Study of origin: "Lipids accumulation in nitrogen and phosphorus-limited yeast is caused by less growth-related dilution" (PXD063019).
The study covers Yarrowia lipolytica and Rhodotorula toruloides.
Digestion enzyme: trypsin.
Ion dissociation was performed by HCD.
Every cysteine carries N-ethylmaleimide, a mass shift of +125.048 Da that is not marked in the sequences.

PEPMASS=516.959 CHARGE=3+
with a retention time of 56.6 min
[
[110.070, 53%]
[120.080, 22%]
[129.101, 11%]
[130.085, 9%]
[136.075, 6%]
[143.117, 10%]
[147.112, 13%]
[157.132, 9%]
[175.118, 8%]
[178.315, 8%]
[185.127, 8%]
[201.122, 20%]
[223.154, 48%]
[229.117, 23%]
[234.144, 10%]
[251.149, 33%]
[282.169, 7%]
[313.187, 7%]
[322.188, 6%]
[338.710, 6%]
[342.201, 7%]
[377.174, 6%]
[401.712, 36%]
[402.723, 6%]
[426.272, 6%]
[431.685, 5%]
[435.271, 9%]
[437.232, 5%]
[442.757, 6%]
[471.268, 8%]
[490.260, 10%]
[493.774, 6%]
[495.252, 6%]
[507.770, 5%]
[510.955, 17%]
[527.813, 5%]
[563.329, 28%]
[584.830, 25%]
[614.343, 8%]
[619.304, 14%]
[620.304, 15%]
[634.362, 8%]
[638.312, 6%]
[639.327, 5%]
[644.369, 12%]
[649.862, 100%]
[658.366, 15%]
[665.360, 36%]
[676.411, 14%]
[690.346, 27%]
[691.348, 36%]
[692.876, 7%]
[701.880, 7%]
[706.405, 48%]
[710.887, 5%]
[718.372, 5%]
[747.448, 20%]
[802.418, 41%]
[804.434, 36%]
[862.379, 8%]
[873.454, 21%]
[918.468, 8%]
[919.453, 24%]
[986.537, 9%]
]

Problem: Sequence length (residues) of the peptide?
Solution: Length: 14 residues.

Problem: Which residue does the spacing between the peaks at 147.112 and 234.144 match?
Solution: The distance between the peaks is 87.032, which fits the residue mass of serine (S), 87.032.

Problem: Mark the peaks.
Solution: imm. H 110.070, imm. F 120.080, y1-H2O 129.101, y1-NH3 130.085, y1 147.112, internal IA-CO 157.132, internal IA 185.127, a2 223.154, y2 234.144, b2 251.149, b5(2+) 282.169, internal ALQ 313.187, b3 322.188, b6(2+) 338.710, y7(2+) 401.712, internal IALQ 426.272, b4 435.271, y8(2+) 437.232, b8(2+) 442.757, b9(2+) 471.268, y9(2+) 493.774, y4 495.252, parent-H2O(3+) 510.955, b10(2+) 527.813, b5 563.329, b11(2+) 584.830, y11(2+) 614.343, y12(2+) 649.862, b12(2+) 658.366, y6 665.360, b6 676.411, b13-H2O(2+) 692.876, b13(2+) 701.880, y13(2+) 706.405, b7 747.448, y7 802.418, y8 873.454, y9 986.537

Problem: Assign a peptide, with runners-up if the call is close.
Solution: HIALQLAHGINFSK, probability 0.99

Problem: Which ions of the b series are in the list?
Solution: b2, b3, b4, b5, b6, b7, b8, b9, b10, b11, b12 and b13.

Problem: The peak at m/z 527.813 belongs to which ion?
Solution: The ion b10(2+) gives the peak at m/z 527.813; it corresponds to the first 10 residues (HIALQLAHGI), charge 2+.

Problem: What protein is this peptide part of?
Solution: histidine kinase (RHTO0S_23e01970g, A0A061BIH3, Rhodotorula toruloides), residues 187 to 200; the same sequence is also encoded elsewhere (other genes: 2).